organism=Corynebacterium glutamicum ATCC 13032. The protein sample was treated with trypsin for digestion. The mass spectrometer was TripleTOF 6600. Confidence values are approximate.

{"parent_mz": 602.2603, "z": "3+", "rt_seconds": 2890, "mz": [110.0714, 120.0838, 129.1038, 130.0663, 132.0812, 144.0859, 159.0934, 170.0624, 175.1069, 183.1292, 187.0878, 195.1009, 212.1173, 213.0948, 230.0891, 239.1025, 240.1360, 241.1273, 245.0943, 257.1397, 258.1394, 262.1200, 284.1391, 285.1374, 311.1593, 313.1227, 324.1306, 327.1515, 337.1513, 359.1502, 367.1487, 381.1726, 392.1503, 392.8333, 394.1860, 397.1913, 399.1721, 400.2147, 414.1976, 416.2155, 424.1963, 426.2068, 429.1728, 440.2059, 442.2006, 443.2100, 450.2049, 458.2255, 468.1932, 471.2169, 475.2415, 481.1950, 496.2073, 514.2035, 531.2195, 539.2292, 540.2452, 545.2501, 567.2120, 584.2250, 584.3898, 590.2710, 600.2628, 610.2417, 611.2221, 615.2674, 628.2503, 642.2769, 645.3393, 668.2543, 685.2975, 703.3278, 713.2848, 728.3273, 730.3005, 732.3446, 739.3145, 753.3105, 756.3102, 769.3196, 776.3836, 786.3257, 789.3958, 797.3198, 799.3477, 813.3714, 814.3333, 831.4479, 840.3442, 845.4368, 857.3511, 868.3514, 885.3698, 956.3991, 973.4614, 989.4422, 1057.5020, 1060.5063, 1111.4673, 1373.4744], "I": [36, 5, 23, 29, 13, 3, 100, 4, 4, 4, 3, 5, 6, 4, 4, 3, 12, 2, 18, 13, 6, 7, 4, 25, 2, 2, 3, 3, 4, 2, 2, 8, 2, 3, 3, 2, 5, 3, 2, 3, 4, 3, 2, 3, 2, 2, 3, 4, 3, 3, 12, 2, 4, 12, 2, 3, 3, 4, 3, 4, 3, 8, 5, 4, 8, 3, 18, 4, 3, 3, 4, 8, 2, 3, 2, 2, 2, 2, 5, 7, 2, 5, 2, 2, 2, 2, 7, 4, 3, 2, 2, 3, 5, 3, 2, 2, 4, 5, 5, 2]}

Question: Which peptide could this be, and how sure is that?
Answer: HFNDNWAAEKESNWG
Probability: 99%
Also possible: none

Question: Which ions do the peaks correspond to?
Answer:
110.0714 → H immonium
159.0934 → W immonium
257.1397 → a2
262.1200 → y2
285.1374 → b2
381.1726 → b3-H2O
399.1721 → b3
458.2255 → int AEKE
514.2035 → b4
610.2417 → b5-H2O
611.2221 → b5-NH3
628.2503 → b5
814.3333 → b6
868.3514 → b7-NH3
885.3698 → b7
956.3991 → b8

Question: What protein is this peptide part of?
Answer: ABC-type transporter, periplasmic component (Cgl2461, Q8NMV3), residues 429 to 443.

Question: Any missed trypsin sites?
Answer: 1, namely after K10.

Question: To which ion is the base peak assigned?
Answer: m/z 159.0934 represents W immonium, namely the immonium ion of tryptophan.